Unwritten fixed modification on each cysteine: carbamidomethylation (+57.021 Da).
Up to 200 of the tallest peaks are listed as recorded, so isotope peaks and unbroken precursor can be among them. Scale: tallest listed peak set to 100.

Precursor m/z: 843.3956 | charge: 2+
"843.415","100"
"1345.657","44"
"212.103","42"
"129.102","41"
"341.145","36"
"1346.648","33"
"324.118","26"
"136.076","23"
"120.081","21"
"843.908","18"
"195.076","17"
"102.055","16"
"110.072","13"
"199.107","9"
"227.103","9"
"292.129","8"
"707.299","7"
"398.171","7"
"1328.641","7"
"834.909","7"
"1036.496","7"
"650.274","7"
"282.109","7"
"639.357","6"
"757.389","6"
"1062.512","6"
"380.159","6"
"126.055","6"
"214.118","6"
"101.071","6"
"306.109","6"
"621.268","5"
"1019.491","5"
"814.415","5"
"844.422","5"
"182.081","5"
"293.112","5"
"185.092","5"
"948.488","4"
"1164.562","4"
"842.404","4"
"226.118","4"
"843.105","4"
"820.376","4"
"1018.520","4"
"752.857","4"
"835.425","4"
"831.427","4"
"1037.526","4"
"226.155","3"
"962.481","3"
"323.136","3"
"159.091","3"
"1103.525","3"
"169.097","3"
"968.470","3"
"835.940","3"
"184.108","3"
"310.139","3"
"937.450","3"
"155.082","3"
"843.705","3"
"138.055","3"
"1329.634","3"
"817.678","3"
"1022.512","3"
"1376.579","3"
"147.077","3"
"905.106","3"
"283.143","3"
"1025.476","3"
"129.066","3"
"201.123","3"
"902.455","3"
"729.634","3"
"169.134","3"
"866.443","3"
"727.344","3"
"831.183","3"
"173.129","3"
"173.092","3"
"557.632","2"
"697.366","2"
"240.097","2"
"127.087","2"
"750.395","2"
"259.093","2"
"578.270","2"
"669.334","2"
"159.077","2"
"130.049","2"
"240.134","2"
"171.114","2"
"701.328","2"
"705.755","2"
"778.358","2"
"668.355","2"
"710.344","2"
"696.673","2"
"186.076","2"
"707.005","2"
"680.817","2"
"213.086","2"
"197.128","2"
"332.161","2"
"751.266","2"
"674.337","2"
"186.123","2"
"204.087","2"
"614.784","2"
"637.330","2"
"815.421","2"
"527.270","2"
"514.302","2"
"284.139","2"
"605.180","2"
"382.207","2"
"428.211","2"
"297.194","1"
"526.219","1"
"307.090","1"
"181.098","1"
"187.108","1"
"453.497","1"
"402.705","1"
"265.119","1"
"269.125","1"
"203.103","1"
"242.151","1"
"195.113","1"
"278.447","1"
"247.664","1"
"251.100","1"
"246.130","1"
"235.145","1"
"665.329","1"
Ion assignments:
mz,ion
1345.657,y11
212.103,b2
341.145,b3
324.118,b3-17
136.076,immonium Y
195.076,b2-17
102.055,immonium E
199.107,int PE-28
227.103,int PE
292.129,y2-18
707.299,y6
1328.641,y11-17
650.274,y5
639.357,int PWNKL
1062.512,y9
101.071,immonium Q
1019.491,b9-17
182.081,y1
293.112,y2-17
948.488,y8
820.376,y7
1018.520,b9-18
752.857,b13^2
962.481,b8-17
323.136,b3-18
159.091,immonium W
184.108,a2
310.139,y2
155.082,int GP
1329.634,y11-17 M+1
127.087,int GP-28
171.114,int LG
284.139,int PW
382.207,int LGPN
269.125,int GPN
Likeliest peptide: NPEPWNKLGPNEQY, probability 0.90
Calculated mass: 1684.7845 Da
Precursor mass error: -4.7 ppm
Intensity explained: 40%
Bonds covered: 9 of 13
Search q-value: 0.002
Protein: Cytochrome c oxidase subunit NDUFA4 (Ndufa4, Q62425)
Residues: 50-63
Species: Mus musculus

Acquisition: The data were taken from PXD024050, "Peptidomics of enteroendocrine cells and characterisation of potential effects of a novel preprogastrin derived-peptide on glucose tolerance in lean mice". The sample material stems from Mus musculus. Measurement was carried out with no protease digestion. Measured on Q Exactive.